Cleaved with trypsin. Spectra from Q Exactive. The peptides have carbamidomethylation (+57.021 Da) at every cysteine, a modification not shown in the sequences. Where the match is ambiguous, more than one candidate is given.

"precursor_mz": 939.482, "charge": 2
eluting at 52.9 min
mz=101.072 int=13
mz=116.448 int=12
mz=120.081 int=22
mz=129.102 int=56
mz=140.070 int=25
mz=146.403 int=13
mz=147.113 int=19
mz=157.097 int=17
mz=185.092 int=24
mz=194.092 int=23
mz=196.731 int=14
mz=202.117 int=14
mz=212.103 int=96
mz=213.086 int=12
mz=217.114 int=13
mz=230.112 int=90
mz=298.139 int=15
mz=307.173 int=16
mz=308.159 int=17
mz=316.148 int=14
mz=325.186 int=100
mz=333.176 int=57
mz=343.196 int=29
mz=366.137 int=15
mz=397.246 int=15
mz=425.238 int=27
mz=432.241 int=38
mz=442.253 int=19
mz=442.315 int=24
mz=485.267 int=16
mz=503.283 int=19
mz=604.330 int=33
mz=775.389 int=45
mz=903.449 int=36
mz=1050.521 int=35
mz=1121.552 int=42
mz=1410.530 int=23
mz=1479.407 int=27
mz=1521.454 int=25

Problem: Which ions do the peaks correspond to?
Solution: 147.113: y1; 333.176: y3; 432.241: y4; 503.283: y5; 604.330: y6; 775.389: y8; 903.449: y9; 1050.521: y10; 1121.552: y11; 230.112: b2; 343.196: b3; 129.102: y1-H2O; 316.148: y3-NH3; 485.267: y5-H2O; 212.103: b2-H2O; 213.086: b2-NH3; 325.186: b3-H2O; 425.238: b4-NH3; 101.072: a1; 202.117: a2; 157.097: int. VG; 120.081: imm(F)

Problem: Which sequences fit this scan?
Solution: QTIVSEVAFQGNTAVGEK
How sure: 99%
Runners-up: none in contention

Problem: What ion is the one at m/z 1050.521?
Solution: Ion: y10. m/z: 1050.521. Corresponds to the last 10 residues (FQGNTAVGEK), charge 1+.

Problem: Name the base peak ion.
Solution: At m/z 325.186: b3-H2O, corresponding to the first 3 residues (QTI), charge 1+ after loss of water.

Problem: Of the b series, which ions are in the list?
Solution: b2 and b3.